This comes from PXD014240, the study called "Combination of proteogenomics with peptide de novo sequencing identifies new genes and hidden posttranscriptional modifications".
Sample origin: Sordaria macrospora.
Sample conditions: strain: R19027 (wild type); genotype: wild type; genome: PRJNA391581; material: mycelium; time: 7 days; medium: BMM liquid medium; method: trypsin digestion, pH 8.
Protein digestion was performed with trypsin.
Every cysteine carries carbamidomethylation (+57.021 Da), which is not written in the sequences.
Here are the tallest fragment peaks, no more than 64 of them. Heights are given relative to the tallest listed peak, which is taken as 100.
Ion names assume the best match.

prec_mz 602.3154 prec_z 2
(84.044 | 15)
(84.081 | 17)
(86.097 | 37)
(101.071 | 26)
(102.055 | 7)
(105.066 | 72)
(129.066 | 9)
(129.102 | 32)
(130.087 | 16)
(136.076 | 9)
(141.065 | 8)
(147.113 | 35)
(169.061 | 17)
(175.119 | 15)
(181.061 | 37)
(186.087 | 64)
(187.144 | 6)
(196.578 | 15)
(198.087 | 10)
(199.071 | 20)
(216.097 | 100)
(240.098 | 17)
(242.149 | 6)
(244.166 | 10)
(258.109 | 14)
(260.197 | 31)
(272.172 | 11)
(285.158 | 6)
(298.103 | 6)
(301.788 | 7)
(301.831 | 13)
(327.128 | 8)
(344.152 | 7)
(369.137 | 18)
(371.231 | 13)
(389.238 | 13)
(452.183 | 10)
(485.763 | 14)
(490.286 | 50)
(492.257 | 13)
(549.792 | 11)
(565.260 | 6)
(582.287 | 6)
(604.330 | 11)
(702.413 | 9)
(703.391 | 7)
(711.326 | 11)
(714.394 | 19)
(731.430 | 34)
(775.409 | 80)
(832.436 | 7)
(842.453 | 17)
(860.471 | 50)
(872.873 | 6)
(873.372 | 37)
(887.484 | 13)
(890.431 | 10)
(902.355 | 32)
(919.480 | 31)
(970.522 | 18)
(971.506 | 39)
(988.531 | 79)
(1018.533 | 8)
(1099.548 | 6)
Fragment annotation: 147.113 -> y1 +K | 260.197 -> y2 +L | 389.238 -> y3 +E | 490.286 -> y4 +T | 731.430 -> y6 +QL | 860.471 -> y7 +E | 988.531 -> y8 +Q | 216.097 -> b2 +SQ | 344.152 -> b3 +Q | 129.102 -> y1-H2O | 130.087 -> y1-NH3 | 371.231 -> y3-H2O | 842.453 -> y7-H2O | 970.522 -> y8-H2O | 971.506 -> y8-NH3 | 485.763 -> y8-H2O 2+ | 549.792 -> y9-H2O 2+ | 198.087 -> b2-H2O | 199.071 -> b2-NH3 | 327.128 -> b3-NH3 | 240.098 -> internal QE-H2O | 242.149 -> internal QL | 258.109 -> internal QE | 84.044 -> immonium E-H2O | 84.081 -> immonium K-NH3 | 86.097 -> immonium L/I | 101.071 -> immonium Q | 102.055 -> immonium E
Rank 1: SQQEQLTELK
Reliability: firm, 99%
Modifications: none
Molecular formula: C50H86N14O20
Stretches of unproven order: S1-Q2, Q5-L6